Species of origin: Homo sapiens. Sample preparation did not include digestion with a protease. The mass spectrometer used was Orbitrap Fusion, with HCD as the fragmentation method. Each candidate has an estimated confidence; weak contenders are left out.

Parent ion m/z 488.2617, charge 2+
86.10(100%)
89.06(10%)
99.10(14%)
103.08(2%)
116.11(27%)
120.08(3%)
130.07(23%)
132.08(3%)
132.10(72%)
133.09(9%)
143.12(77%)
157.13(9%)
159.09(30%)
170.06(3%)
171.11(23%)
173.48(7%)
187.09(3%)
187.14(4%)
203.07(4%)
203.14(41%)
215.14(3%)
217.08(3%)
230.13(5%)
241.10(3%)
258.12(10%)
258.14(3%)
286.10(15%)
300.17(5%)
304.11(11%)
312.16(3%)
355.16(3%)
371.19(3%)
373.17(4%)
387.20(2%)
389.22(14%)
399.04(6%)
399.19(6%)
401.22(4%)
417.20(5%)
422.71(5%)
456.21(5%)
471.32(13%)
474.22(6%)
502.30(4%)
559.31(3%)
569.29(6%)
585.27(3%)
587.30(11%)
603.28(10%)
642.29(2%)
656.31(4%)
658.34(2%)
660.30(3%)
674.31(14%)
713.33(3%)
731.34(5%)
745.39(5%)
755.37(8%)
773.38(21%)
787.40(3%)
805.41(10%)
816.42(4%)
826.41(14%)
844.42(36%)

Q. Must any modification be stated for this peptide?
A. No, none.

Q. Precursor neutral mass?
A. Multiplying (m/z − 1.00728) by 2 gives a neutral mass of 974.509 Da.

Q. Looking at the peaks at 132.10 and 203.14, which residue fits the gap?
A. The residue matching the gap of 71.04 is alanine (A), residue mass 71.04.

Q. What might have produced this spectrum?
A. GISDTLWAI (prob. 99%)

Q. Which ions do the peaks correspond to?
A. 86.10 L/I immonium, 132.10 y1, 143.12 a2, 159.09 W immonium, 171.11 b2, 187.14 TL-CO internal, 203.07 SD internal, 203.14 y2, 215.14 TL internal, 217.08 DT internal, 230.13 WA-CO internal, 258.12 WA internal, 258.14 b3, 286.10 SDT-H2O internal, 300.17 LW internal, 304.11 SDT internal, 355.16 b4-H2O, 373.17 b4, 389.22 y3, 401.22 TLW internal, 417.20 ISDT internal, 456.21 b5-H2O, 474.22 b5, 502.30 y4, 559.31 a6, 569.29 b6-H2O, 587.30 b6, 745.39 a7, 755.37 b7-H2O, 773.38 b7, 787.40 y7-H2O, 805.41 y7, 816.42 a8, 826.41 b8-H2O, 844.42 b8

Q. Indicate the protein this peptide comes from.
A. DNA (cytosine-5)-methyltransferase 1 (DNMT1, P26358), residues 1159 to 1167.

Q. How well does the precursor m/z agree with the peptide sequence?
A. With a calculated m/z of 488.2609, the error comes to +1.6 ppm.

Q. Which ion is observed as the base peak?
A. m/z 86.10 is labelled L/I immonium, which refers to the immonium ion of leucine or isoleucine.

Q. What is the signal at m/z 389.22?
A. The peak at m/z 389.22 belongs to y3, i.e. the last 3 residues (WAI), charge 1+.